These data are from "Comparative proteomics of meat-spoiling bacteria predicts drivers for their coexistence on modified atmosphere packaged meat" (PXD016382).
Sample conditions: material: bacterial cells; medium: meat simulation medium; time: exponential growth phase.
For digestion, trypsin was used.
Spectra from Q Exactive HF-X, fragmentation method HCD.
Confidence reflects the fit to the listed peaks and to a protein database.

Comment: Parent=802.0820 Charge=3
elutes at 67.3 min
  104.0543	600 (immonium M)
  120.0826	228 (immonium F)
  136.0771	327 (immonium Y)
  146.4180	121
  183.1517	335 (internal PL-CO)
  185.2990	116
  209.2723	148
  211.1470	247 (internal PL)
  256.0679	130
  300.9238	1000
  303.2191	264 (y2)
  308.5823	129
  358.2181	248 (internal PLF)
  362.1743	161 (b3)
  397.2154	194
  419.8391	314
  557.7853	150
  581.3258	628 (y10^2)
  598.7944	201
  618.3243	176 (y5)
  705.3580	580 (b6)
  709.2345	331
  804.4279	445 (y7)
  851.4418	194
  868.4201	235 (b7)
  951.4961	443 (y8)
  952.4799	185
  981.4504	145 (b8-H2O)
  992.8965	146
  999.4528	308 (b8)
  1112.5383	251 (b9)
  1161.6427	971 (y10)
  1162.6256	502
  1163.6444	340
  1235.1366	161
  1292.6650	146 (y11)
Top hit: TPYELTYMLMPLFVSEADRK
Estimated confidence: 0.99
Modifications: none
Chemical formula: C110H170N24O32S2
Mass error: +16.1 ppm
Bonds covered: 10 of 19
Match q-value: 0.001
Precursor neutral mass: 2403.224 Da
Order not fixed by the main ion series: T1-Y3, E4-T6, P11-L12, V14-S15, E16-D18, R19-K20